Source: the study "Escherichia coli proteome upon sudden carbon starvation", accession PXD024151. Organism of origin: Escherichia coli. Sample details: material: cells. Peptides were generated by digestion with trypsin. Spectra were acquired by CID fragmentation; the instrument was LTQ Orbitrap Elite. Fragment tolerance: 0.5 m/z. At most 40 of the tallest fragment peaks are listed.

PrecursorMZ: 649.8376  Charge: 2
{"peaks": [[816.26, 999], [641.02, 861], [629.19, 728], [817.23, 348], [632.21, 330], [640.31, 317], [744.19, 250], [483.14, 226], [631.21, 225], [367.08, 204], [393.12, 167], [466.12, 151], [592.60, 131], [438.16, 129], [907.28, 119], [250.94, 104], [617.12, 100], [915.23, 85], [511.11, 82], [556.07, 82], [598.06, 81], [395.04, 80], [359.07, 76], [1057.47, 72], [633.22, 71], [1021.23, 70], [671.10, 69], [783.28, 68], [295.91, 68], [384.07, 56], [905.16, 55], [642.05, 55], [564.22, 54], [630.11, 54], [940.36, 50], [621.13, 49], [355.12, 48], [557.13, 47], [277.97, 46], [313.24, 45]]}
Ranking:
  QLAAVPSSADPSR (prob. 0.90)
Formula: C54H91N17O20; Error: -1.5 ppm; Share of listed intensity explained: 53%; Bond coverage: 6 of 12; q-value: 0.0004; Species: Escherichia coli; Residues whose order the peaks leave open: Q1-L2, P6-S7, S8-D10, P11-R13
Matched peaks: y3 (359.07) | y6 (632.21) | y8 (816.26) | y9 (915.23) | y11 (1057.47) | b3 (313.24) | b4 (384.07) | b5 (483.14) | b10 (940.36) | b3-NH3 (295.91) | b4-NH3 (367.08) | b5-NH3 (466.12) | precursor-H2O++ (641.02) | y6 isotope (633.22) | y8 isotope (817.23)